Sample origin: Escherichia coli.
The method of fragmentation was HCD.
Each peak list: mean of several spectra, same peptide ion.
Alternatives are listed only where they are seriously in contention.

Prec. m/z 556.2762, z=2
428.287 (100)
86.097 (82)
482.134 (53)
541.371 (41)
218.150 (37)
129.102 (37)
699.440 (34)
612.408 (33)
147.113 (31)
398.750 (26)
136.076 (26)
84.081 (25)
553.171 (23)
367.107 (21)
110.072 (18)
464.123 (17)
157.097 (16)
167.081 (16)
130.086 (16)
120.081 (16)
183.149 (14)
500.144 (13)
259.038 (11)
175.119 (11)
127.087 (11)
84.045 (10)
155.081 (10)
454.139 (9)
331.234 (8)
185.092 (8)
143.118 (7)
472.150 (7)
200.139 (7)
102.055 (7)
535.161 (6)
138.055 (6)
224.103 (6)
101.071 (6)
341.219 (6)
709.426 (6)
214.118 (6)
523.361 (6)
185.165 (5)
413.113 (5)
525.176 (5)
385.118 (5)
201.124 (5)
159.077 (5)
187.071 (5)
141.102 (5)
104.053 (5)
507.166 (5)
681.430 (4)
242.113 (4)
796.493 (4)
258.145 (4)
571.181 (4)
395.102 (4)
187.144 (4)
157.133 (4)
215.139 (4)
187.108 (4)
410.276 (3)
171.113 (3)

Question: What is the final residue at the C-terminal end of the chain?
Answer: Residue: lysine (K).

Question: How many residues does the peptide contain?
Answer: It has 11 residues.

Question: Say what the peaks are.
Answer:
  147.113 y(1) +K
  218.150 y(2) +A
  331.234 y(3) +L
  428.287 y(4) +P
  541.371 y(5) +L
  612.408 y(6) +A
  699.440 y(7) +S
  796.493 y(8) +P
  398.750 y(8)(2+)
  259.038 b(2) +C(pyrocam)D
  413.113 b(4) +GP
  500.144 b(5) +S
  571.181 b(6) +A
  129.102 y(1)-H2O
  130.086 y(1)-NH3
  200.139 y(2)-H2O
  201.124 y(2)-NH3
  410.276 y(4)-H2O
  681.430 y(7)-H2O
  341.219 y(7)-H2O(2+)
  395.102 b(4)-H2O
  482.134 b(5)-H2O
  553.171 b(6)-H2O
  385.118 a(4)
  472.150 a(5)
  127.087 internal GP-CO
  155.081 internal GP
  157.097 internal PS-CO
  159.077 internal SA
  167.081 internal PS-H2O
  185.092 internal PS
  224.103 internal GPS-H2O
  242.113 internal GPS
  84.081 immonium K-NH3
  86.097 immonium L/I

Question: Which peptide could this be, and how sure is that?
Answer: C(pyrocam)DGPSALPLAK (0.99)

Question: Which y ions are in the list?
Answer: y1, y2, y3, y4, y5, y6, y7 and y8.